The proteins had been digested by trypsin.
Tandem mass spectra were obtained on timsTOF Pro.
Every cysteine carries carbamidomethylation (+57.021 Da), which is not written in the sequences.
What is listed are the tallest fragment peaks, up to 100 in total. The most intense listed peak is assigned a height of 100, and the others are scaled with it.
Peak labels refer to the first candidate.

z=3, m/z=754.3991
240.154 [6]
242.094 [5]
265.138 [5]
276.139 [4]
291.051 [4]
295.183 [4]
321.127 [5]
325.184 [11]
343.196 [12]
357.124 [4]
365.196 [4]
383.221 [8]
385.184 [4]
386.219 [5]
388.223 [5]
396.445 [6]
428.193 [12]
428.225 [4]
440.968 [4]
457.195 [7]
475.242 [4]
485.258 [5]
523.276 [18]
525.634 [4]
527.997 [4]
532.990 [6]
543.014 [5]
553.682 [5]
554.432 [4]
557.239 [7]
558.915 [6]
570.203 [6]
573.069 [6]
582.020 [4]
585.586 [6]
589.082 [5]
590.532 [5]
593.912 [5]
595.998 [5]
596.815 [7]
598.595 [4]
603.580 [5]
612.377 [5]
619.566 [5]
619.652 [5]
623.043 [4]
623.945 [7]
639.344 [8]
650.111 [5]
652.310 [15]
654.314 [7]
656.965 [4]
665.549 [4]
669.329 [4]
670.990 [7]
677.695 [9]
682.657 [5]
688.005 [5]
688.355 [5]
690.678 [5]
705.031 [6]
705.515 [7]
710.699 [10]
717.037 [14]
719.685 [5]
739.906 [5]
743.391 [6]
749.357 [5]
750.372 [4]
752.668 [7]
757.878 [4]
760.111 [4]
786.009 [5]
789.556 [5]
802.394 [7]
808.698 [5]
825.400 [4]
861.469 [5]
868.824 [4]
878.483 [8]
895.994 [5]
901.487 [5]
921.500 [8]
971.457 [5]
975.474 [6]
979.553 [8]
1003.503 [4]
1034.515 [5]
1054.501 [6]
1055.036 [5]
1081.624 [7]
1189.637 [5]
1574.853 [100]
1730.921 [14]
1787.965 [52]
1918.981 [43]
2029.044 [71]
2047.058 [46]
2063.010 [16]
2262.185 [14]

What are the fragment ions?
y13	1574.853
y18-H2O	2029.044
y16	1787.965
y18	2047.058
y17	1918.981
y4	523.276
y5	652.310
y15	1730.921
b3	343.196
b3-H2O	325.184
y7	878.483
y9(2+)	596.815
y3	386.219
y7-NH3	861.469
b7-H2O	669.329

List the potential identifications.
LTQMGGVPTIAWQIIEHPNR
Certainty: 99%
Next best: none in contention

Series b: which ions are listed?
b3.